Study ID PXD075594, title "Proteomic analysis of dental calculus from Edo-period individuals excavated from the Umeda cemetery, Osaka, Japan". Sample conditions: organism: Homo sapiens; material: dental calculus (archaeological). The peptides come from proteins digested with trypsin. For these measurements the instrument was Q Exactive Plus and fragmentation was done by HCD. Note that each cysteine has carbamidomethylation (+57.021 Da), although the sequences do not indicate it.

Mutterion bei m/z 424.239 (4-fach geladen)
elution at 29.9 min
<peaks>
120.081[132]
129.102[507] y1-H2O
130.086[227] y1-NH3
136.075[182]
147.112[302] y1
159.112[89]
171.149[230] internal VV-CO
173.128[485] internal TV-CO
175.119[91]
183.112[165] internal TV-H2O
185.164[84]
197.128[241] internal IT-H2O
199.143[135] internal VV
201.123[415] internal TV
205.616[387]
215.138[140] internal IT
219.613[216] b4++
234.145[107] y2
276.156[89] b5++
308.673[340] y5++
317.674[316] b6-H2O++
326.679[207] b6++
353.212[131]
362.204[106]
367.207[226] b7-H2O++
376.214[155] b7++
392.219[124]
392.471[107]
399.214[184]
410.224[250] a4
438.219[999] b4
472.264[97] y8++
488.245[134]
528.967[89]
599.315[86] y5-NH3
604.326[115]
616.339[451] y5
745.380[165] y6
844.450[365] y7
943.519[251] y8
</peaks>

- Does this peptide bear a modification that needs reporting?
  No modifications to list.

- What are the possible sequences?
  1) RGSHITVVVEPRESK (99%)